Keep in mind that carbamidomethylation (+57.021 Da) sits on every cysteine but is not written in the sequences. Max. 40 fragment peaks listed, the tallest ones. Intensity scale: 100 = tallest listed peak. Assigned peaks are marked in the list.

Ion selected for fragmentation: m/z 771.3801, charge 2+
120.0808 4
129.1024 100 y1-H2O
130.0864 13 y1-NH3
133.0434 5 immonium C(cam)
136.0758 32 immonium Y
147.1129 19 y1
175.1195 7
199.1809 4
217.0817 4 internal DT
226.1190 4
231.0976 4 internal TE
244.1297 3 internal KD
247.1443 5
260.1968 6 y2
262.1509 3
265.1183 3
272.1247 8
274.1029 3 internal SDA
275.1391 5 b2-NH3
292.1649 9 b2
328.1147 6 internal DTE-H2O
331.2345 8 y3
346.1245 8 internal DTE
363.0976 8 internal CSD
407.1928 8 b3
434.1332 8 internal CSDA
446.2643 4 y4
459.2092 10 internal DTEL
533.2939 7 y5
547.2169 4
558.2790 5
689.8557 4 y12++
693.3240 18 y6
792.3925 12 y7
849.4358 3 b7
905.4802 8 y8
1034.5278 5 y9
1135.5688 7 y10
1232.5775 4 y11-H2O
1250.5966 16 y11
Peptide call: YKDTELVCSDALK - 99%
Modifications: only the fixed ones; Formula: C66H108N16O24S; Monoisotopic mass: 1540.7443 Da; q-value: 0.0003; Observed mass: 1540.746 Da; Residues whose order the peaks leave open: none

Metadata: The sample analysed here came from Treponema denticola ATCC 35405. Conditions of this sample: strain: ATCC 35405. Protein cleavage by trypsin. Recorded with HCD fragmentation (instrument: Q Exactive).